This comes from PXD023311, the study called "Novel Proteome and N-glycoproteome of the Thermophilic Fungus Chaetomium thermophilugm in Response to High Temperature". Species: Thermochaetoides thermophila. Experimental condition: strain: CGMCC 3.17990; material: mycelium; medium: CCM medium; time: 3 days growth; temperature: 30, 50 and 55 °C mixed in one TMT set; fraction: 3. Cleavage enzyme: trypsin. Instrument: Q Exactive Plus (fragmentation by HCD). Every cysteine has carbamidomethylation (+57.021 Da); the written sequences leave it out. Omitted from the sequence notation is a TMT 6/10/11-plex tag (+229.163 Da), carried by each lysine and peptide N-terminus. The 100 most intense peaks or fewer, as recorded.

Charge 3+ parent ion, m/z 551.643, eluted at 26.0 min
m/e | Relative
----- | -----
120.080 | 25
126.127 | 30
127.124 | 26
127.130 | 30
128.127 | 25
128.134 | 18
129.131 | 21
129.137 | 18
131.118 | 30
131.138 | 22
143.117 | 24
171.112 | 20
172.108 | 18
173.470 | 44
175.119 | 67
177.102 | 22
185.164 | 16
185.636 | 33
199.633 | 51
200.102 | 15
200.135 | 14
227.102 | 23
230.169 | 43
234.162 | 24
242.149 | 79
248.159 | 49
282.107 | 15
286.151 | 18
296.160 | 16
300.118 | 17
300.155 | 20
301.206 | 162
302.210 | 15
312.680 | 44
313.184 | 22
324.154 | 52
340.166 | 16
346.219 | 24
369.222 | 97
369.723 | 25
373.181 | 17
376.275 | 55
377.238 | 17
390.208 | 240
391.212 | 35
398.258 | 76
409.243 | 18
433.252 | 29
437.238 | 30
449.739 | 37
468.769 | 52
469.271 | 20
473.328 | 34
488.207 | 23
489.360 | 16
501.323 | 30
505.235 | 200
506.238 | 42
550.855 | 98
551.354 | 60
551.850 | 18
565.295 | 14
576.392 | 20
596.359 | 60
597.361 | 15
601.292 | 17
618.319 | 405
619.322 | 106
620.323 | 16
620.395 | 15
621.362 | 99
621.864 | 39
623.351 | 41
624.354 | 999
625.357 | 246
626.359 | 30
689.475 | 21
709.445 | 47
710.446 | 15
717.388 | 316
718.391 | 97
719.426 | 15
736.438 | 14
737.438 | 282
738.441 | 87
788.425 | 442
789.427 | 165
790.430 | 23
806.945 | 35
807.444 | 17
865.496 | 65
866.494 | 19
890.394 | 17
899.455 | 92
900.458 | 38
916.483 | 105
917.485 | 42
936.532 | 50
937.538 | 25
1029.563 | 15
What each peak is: 175.119 [y1], 390.208 [y3], 505.235 [y4], 618.319 [y5], 717.388 [y6], 788.425 [y7], 916.483 [y8], 1029.563 [y9], 301.206 [b1], 398.258 [b2], 624.354 [b4], 737.438 [b5], 865.496 [b6], 936.532 [b7], 286.151 [y2-NH3], 373.181 [y3-NH3], 488.207 [y4-NH3], 601.292 [y5-NH3], 899.455 [y8-NH3], 449.739 [y8-H2O++], 719.426 [b5-H2O], 596.359 [a4], 709.445 [a5], 143.117 [AV-CO internal], 171.112 [AV internal], 172.108 [QA-CO internal], 200.102 [QA internal], 227.102 [PE internal], 242.149 [LQ internal], 313.184 [LQA internal], 324.154 [PPE internal], 437.238 [PPEL internal], 565.295 [PPELQ internal], 230.169 [tag ion], 126.127 [tag reporter], 127.124 [tag reporter], 127.130 [tag reporter], 128.127 [tag reporter], 128.134 [tag reporter], 129.131 [tag reporter], 129.137 [tag reporter], 131.138 [tag reporter], 302.210 [b1 isotope], 391.212 [y3 isotope], 506.238 [y4 isotope], 597.361 [a4 isotope], 619.322 [y5 isotope], 620.323 [y5 2nd isotope], 625.357 [b4 isotope], 626.359 [b4 2nd isotope], 710.446 [a5 isotope], 718.391 [y6 isotope], 738.441 [b5 isotope], 789.427 [y7 isotope], 790.430 [y7 2nd isotope], 866.494 [b6 isotope], 900.458 [y8-NH3 isotope], 917.485 [y8 isotope], 937.538 [b7 isotope]
Matches:
  APPELQAVIDSQR, secure, 99%
Modifications: only the fixed ones; Matched intensity: 80%; Backbone bonds with an ion: 10 of 12; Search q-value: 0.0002; Protein match: Putative translation initiation factor (CTHT_0066060, G0SGE7); Location: 240-252; Protein's organism: Chaetomium thermophilum; Order not fixed by the main ion series: P3-E4, S11-Q12